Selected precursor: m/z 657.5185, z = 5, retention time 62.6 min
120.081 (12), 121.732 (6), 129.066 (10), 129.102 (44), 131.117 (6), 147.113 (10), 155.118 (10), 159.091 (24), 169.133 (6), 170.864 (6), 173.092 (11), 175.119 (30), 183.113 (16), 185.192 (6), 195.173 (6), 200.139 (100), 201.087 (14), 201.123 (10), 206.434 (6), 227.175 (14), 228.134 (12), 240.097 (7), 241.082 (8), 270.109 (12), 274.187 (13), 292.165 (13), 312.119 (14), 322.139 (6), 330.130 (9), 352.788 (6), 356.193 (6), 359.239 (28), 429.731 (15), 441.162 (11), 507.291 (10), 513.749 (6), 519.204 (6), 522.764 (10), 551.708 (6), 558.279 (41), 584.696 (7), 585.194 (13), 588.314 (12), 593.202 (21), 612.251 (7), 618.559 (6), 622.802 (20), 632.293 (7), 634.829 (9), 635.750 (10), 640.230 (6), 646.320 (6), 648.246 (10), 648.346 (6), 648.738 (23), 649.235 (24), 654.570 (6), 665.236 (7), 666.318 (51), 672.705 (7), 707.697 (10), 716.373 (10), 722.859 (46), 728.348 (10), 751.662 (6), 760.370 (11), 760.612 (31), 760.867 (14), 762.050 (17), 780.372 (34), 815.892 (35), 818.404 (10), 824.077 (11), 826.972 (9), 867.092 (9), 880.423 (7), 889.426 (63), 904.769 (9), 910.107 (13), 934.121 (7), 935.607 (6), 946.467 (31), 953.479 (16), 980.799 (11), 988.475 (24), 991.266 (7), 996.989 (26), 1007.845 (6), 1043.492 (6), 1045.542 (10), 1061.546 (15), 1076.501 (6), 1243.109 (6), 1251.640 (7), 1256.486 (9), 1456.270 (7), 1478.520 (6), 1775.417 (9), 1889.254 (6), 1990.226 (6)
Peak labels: 120.081 -> imm F; 159.091 -> imm W; 173.092 -> internal-EA-CO; 175.119 -> y1; 183.113 -> internal-LS-H2O; 200.139 -> a2; 201.087 -> internal-EA; 201.123 -> internal-LS; 228.134 -> b2; 292.165 -> internal-YK; 312.119 -> internal-EAE-H2O; 330.130 -> internal-EAE; 356.193 -> b3; 359.239 -> y3; 429.731 -> y7 2+; 507.291 -> internal-YKSK; 522.764 -> y9 2+; 558.279 -> y10 2+; 588.314 -> y5; 622.802 -> y11 2+; 666.318 -> y12 2+; 707.697 -> y19 3+; 722.859 -> y13 2+; 762.050 -> y20 3+; 780.372 -> y14 2+; 815.892 -> y15 2+; 824.077 -> y21 3+; 867.092 -> y22 3+; 880.423 -> y16-H2O 2+; 889.426 -> y16 2+; 910.107 -> y23 3+; 953.479 -> y17 2+; 988.475 -> y18-NH3 2+; 996.989 -> y18 2+; 1076.501 -> b18-NH3 2+
Best hit: NLQEAEEWYKSKFADLSEAAN(deam)RNNDALR
Estimated confidence: 80%
Other possibilities: NLQEAEEWYKSKFADLSEAANRN(deam)NDALR (15%)
These differ only in where the modification sits.
Source protein: Vimentin (VIM, P08670); Location: 283-310

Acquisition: The sample material stems from Homo sapiens. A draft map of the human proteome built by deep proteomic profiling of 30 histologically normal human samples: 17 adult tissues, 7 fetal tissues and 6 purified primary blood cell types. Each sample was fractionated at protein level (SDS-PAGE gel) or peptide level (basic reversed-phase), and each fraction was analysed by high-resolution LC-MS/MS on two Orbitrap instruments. The protease here was trypsin. Fragmentation mode: HCD.